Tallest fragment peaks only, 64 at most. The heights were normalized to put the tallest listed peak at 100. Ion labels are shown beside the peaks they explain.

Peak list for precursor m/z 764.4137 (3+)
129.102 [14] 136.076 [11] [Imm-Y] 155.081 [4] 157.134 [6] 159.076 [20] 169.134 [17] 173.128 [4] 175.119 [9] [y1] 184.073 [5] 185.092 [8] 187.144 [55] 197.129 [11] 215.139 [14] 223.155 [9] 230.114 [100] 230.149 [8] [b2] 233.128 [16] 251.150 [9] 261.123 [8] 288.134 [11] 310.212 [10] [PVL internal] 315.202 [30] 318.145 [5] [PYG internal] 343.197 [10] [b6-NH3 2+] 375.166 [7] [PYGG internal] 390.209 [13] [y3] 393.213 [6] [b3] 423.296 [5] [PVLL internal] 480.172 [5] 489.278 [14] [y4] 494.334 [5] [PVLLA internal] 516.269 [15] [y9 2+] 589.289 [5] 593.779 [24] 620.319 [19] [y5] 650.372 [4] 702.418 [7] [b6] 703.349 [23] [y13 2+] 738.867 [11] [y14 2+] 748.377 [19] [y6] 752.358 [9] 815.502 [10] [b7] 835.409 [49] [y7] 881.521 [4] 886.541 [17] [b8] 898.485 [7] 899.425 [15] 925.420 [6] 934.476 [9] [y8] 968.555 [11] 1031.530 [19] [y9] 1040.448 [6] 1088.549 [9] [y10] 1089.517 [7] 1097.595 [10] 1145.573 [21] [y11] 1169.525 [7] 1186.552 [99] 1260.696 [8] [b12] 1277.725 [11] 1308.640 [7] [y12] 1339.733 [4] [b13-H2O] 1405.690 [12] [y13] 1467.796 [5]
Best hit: TKYPVLLAPYGGPVSQMVNTR (confident)
Mods: none; Chemical formula: C104H167N27O29S; Calculated mass: 2290.2144 Da; Error: +2.1 ppm; Matched intensity: 39%; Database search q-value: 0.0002; Taxon: Phaffia rhodozyma; Measured neutral mass: 2290.219 Da; Order not shown by the fragments: T1-K2, P4-L6, N19-T20
Further peaks fit a co-eluting peptide: TGAIPWFYNNVDK/2 at m/z 762.88, with b2 159.076, b3 230.114, y5 589.289, y6 752.358, y7 899.425

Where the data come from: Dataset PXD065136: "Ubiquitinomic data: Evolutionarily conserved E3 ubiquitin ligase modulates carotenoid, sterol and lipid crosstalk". This one is from Phaffia rhodozyma. Conditions of this sample: strain: CBS 6938; material: cells; time: 12 h culture; extract: K-ε-GG ubiquitin remnant peptide enrichment. Enzymatic digestion was performed using trypsin. Run on Q Exactive HF-X, fragmented with HCD.